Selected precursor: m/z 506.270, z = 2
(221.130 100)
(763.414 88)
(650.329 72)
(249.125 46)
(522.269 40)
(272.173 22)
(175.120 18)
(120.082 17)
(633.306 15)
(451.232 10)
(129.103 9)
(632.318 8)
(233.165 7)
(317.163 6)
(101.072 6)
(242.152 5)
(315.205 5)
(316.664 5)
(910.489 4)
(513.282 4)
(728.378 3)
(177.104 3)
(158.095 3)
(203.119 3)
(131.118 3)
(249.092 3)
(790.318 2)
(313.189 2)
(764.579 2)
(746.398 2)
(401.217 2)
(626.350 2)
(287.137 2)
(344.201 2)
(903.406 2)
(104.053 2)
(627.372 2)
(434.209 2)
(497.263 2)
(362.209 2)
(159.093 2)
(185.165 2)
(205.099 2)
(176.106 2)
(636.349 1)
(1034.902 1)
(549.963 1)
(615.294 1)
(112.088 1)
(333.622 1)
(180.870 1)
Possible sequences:
1. TFIQAFER (confidence 99%)
Monoisotopic mass: 1010.5185 Da | Intensity explained: 82% | Backbone bonds with an ion: 6 of 7
Fragment assignments: 101.07 [imm(Q)]; 112.09 [imm(R-NH3)]; 120.08 [imm(F)]; 158.10 [y1-NH3]; 175.12 [y1]; 221.13 [a2]; 242.15 [internal IQ]; 249.13 [b2]; 287.14 [y2-NH3]; 313.19 [internal IQA]; 316.66 [y5-H2O^2]; 344.20 [b3-H2O]; 362.21 [b3]; 434.21 [y3-NH3]; 451.23 [y3]; 497.26 [precursor-H2O^2]; 522.27 [y4]; 632.32 [y5-H2O]; 633.31 [y5-NH3]; 650.33 [y5]; 763.41 [y6]; 910.49 [y7]

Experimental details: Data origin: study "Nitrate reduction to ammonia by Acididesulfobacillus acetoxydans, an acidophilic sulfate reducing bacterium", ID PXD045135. Sample source (organism): Acididesulfobacillus acetoxydans. Proteolytic enzyme: trypsin. MS/MS on Orbitrap Exploris 480, fragmentation by HCD.